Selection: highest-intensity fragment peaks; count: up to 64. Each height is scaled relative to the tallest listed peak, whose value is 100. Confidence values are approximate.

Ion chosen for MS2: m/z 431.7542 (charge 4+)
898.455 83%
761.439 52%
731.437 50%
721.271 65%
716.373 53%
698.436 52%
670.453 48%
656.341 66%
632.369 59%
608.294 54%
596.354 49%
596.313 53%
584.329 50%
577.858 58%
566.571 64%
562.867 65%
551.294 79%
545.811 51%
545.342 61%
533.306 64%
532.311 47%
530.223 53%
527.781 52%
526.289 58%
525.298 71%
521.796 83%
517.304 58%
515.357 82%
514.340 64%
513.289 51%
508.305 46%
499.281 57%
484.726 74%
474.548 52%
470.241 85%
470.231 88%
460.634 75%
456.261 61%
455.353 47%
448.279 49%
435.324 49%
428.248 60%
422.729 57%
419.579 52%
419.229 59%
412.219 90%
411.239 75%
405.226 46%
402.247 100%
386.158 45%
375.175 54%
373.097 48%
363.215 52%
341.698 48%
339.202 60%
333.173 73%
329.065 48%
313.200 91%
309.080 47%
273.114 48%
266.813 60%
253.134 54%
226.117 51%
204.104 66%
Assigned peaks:
* 412.219 = b4-NH3
* 470.231 = y4
* 521.796 = b10 2+
* 898.455 = y8
* 551.294 = y5-H2O
* 411.239 = b4-H2O
* 333.173 = y3
* 525.298 = b5-NH3
* 527.781 = y10 2+
* 513.289 = b10-NH3 2+
* 448.279 = b9-H2O 2+
* 341.698 = y6 2+
Best candidate: KGKDIKGVSEIVHEGK
Estimated confidence: 90%
Precursor mass error: +14.4 ppm; Explained intensity: 22%; Cleavages seen: 5 of 15; Protein match: Fatty acid-binding protein, liver (Fabp1, P12710)

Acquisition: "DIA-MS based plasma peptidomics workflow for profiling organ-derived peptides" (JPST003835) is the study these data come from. The analysed material came from Mus musculus. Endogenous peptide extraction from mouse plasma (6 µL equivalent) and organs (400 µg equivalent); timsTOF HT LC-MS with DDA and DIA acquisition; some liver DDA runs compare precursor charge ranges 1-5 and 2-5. Recorded for this sample: material: liver; extract: endogenous peptide extract. The peptides were measured without protease digestion. Measurements were performed with timsTOF HT as the instrument.